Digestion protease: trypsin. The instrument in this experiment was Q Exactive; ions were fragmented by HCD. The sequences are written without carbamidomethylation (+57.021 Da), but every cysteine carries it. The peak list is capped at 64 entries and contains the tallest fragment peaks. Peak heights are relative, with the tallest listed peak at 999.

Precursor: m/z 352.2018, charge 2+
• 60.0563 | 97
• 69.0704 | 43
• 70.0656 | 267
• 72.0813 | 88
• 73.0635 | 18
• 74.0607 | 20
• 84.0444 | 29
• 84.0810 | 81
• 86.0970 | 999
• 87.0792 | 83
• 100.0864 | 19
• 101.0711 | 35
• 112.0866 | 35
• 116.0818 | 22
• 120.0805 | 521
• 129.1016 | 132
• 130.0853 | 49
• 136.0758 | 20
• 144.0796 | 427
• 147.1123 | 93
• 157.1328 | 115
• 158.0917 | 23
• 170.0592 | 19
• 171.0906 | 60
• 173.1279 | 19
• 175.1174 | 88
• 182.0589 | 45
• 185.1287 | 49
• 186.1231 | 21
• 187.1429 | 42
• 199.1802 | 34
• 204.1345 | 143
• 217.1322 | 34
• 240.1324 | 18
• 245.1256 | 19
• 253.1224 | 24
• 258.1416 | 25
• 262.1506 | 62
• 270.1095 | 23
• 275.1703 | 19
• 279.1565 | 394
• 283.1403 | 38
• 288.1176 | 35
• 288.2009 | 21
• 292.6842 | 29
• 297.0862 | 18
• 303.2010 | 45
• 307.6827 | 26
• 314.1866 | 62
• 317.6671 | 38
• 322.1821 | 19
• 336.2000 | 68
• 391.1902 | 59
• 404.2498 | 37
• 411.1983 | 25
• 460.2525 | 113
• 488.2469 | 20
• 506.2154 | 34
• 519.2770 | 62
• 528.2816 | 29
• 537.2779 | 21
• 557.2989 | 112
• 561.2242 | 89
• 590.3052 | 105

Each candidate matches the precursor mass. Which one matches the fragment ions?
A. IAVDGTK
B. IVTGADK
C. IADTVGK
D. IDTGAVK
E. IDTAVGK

Best fit: C

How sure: 0.99
Assignments: imm V = 72.0813; imm T = 74.0607; imm K-NH3 = 84.0810; imm L/I = 86.0970; y1-H2O = 129.1016; y1-NH3 = 130.0853; y1 = 147.1123; a2 = 157.1328; b2 = 185.1287; y2-H2O = 186.1231; y2 = 204.1345; int ADT-H2O = 270.1095; int ADT = 288.1176; y3 = 303.2010; y4 = 404.2498; y5 = 519.2770; b6 = 557.2989; y6 = 590.3052